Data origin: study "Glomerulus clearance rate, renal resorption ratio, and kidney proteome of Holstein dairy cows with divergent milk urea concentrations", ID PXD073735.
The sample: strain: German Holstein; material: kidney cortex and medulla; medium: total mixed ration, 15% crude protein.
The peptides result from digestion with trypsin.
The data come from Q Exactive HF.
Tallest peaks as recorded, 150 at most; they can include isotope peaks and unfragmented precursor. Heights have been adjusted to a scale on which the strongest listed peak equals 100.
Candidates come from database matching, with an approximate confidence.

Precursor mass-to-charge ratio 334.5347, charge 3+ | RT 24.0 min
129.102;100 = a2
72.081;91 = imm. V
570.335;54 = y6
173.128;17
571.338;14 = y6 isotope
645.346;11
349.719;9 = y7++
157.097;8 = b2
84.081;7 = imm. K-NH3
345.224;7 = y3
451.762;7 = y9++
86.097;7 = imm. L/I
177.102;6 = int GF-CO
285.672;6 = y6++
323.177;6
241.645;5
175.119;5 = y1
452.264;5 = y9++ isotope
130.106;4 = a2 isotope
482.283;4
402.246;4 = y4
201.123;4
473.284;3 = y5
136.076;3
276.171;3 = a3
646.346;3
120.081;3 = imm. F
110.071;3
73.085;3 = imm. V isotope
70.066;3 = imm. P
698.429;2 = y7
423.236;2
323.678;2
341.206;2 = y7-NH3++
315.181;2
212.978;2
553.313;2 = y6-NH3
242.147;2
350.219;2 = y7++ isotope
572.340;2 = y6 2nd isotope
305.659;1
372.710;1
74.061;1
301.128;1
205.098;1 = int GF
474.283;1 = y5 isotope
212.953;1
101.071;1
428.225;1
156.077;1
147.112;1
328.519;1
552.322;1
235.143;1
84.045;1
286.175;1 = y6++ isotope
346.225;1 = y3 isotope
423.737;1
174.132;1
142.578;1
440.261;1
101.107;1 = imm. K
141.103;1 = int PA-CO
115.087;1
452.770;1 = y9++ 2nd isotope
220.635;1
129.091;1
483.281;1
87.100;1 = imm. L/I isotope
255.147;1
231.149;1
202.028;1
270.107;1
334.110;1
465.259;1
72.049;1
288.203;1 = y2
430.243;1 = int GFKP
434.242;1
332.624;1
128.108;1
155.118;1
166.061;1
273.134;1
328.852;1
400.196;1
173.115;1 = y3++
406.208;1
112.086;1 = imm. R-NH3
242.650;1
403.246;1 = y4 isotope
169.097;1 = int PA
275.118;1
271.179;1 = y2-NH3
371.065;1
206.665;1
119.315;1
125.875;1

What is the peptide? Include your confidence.
#1 VGFKPAGGIR | 99%